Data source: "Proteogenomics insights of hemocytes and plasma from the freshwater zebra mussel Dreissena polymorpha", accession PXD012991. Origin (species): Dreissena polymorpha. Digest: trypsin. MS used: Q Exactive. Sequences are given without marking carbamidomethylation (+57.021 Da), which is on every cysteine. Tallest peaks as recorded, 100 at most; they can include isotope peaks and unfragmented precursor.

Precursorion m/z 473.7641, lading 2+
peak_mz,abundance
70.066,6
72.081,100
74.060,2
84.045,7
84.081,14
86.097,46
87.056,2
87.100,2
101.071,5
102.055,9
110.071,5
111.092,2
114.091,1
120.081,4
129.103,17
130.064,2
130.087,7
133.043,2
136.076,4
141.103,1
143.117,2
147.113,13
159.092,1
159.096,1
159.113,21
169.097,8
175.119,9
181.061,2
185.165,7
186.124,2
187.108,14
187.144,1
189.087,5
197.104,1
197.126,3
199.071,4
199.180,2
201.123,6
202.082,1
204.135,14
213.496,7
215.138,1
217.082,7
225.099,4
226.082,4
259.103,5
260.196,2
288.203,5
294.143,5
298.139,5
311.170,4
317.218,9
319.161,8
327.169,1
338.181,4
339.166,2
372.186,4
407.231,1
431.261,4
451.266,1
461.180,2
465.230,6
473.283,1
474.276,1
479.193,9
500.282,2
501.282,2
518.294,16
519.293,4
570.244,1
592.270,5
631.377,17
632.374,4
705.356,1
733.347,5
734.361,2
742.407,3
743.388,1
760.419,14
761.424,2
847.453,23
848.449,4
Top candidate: VSELSNGLK
Confidence in the match: high
Modifications: none; Precursor error: +0.6 ppm; Cleavages seen: 8 of 8; Protein match: Mitochondrial-processing peptidase subunit beta (DPMN_120797, A0A9D4JT09); Residues: 51-59; Taxon: Dreissena polymorpha; Measured neutral mass: 945.514 Da
Interpreted peaks: 72.08 [V immonium], 84.05 [E-18 immonium], 84.08 [K-17 immonium], 86.10 [L/I immonium], 87.06 [N immonium], 87.10 [L/I immonium 13C], 102.06 [E immonium], 129.10 [y1-18], 130.09 [y1-17], 147.11 [y1], 159.11 [a2], 169.10 [b2-18], 187.11 [b2], 189.09 [int. SE-28], 199.07 [int. SE-18], 201.12 [int. LS], 202.08 [int. SN], 217.08 [int. SE], 259.10 [int. SNG], 260.20 [y2], 298.14 [b3-18], 317.22 [y3], 372.19 [int. LSNG], 431.26 [y4], 500.28 [y5-18], 518.29 [y5], 519.29 [y5 13C], 631.38 [y6], 632.37 [y6 13C], 742.41 [y7-18], 743.39 [y7-17], 760.42 [y7], 761.42 [y7 13C], 847.45 [y8], 848.45 [y8 13C]